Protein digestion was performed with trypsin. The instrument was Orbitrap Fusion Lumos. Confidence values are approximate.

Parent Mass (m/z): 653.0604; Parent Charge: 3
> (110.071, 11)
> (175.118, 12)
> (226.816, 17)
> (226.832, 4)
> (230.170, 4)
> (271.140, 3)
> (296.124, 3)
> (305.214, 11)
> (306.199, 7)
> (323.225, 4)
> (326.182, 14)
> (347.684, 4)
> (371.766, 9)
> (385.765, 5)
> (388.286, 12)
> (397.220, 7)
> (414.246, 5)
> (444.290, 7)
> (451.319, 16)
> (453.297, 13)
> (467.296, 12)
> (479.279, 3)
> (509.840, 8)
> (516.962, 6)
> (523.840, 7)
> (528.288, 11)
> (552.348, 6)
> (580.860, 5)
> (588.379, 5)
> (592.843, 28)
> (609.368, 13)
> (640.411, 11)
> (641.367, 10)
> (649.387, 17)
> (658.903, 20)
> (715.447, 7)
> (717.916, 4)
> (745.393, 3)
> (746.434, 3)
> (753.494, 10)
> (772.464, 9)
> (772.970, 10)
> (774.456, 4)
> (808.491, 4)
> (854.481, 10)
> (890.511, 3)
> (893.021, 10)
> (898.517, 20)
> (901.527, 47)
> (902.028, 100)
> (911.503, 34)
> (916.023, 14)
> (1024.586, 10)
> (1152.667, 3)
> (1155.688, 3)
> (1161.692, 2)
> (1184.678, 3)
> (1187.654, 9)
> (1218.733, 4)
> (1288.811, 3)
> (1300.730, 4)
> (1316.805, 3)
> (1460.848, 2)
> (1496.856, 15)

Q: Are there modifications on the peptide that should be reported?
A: Yes - a TMTpro tag on the N-terminus.

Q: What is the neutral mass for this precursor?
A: The neutral mass is 1956.159 Da, from (m/z − 1.00728) × 3.

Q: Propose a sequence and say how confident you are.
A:
1) [+304.2071]-RPVLYLGGGVINAPAR	99%

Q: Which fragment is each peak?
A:
y1+ 175.118
internal GGGV 271.140
intact tag 305.214
y3-NH3+ 326.182
b4++ 385.765
y4-NH3+ 397.220
y4+ 414.246
b5++ 467.296
b6++ 523.840
y5+ 528.288
b7++ 552.348
b8++ 580.860
b9++ 609.368
b3-NH3+ 640.411
y6+ 641.367
b10++ 658.903
b11++ 715.447
b4-NH3+ 753.494
b12++ 772.464
b12++ isotope 772.970
y9+ 854.481
y10+ 911.503
y11+ 1024.586
y12+ 1187.654
a10+ 1288.811
y13+ 1300.730
b10+ 1316.805
y15+ 1496.856

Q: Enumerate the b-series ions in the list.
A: b4, b5, b6, b7, b8, b9, b10, b11 and b12.

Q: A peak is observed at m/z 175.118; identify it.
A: It is y1+ at m/z 175.118: the last residue (R), charge 1+.

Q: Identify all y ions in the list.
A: y1, y4, y5, y6, y9, y10, y11, y12, y13 and y15.